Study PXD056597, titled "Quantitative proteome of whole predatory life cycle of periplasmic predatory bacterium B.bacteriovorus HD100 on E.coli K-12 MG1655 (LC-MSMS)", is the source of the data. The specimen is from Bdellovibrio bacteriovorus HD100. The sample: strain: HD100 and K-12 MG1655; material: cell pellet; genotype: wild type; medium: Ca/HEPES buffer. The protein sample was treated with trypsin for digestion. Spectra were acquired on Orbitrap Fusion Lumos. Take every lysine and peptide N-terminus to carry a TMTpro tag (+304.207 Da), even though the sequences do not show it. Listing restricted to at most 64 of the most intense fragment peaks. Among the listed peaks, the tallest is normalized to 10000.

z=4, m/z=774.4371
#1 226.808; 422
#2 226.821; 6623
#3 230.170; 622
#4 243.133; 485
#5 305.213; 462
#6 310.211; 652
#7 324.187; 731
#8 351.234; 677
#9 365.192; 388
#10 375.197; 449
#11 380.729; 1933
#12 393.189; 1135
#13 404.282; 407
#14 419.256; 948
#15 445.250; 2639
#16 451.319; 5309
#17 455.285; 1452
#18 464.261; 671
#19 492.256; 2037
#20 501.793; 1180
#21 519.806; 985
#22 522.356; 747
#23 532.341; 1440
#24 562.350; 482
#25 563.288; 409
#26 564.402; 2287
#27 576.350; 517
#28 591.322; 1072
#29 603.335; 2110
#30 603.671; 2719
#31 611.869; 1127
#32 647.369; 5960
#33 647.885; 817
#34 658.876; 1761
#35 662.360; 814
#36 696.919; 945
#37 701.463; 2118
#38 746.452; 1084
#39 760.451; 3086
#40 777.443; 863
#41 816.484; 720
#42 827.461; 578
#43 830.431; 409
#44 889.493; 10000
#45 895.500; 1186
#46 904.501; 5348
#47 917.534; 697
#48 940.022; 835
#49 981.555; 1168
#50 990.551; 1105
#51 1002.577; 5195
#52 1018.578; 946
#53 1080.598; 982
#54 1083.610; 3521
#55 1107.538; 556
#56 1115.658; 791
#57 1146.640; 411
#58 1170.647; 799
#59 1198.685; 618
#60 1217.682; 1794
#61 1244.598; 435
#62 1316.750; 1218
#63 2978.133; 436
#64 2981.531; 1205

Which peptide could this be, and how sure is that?
NIDIELITAPGTHVVAQTTDHIK - near certain, 99%

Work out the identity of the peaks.
243.13 is internal-IE, 305.21 is cleaved tag, 351.23 is y3²⁺, 393.19 is internal-PGTH, 419.26 is b1, 451.32 is y1, 492.26 is internal-PGTHV, 532.34 is b2, 564.40 is y2, 591.32 is internal-PGTHVV, 603.34 is y14³⁺, 603.67 is y14³⁺ 13C, 647.37 is b3, 658.88 is y9²⁺, 701.46 is y3, 760.45 is b4, 816.48 is y4, 827.46 is y12²⁺, 889.49 is b5, 895.50 is y14-H2O²⁺, 904.50 is y14²⁺, 917.53 is y5, 940.02 is y15²⁺, 990.55 is y16²⁺, 1002.58 is b6, 1018.58 is y6, 1080.60 is b18-H2O²⁺, 1115.66 is b7, 1146.64 is y7, 1198.69 is b8-H2O, 1217.68 is y8, 1316.75 is y9

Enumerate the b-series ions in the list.
b1, b2, b3, b4, b5, b6 and b7.

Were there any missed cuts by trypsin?
No, none.

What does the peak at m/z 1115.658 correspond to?
The peak at m/z 1115.658 comes from b7, that is, the first 7 residues (NIDIELI), charge 1+.

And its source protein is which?
YbbR-like domain-containing protein (Bd1930, Q6MLS5), residues 41 to 63.